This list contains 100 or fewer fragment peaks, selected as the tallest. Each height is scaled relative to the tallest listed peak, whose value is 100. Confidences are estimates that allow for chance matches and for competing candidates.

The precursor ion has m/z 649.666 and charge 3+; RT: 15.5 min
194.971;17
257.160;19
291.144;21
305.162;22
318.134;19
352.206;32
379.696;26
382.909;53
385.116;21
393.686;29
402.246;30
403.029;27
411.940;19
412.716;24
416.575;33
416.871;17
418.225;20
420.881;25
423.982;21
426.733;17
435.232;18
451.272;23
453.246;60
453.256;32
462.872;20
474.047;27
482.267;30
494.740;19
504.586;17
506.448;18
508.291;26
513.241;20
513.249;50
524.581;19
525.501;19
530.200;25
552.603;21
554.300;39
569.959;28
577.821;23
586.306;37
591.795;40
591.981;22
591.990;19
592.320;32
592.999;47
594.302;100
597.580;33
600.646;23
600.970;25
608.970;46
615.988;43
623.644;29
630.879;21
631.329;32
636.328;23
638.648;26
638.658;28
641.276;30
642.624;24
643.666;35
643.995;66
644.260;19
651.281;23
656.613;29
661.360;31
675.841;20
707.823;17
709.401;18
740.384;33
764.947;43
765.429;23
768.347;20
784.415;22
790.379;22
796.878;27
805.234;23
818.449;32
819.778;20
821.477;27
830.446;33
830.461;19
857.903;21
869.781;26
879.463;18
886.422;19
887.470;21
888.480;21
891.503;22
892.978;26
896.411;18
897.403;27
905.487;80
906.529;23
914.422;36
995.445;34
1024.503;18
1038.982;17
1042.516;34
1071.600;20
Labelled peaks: 594.302 = y5+; 905.487 = y8+; 643.995 = precursor-NH3+++; 453.246 = y8++; 513.249 = b8-NH3++; 914.422 = b7+; 643.666 = precursor-H2O+++; 1042.516 = b8+; 740.384 = b13-H2O++; 830.446 = y14++; 592.320 = y15+++ M+1; 641.276 = b5-NH3+; 393.686 = b6++; 897.403 = b7-NH3+; 508.291 = y9-H2O++; 530.200 = b4+; 305.162 = y2-NH3+; 591.981 = y15+++; 385.116 = b3-NH3+; 887.470 = y15++; 768.347 = b6-H2O+; 886.422 = a7+; 1024.503 = b8-H2O+; 709.401 = y12++; 896.411 = b7-H2O+
Leading candidate: [Acetyl]-MNNQKQQKPTLSGQRF
Assignment confidence: probable, 90%
Close rivals: n/a
Bond coverage: 7 of 15
Protein: eIF5-mimic protein 2 (Bzw1, Q9CQC6)
Residues: 1-16
Protein's organism: Mus musculus

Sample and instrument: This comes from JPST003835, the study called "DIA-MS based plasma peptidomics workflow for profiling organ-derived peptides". Organism: Mus musculus. Conditions of this sample: material: muscle; extract: endogenous peptide extract. The experiment did not involve protease digestion of the sample. The instrument used was timsTOF HT.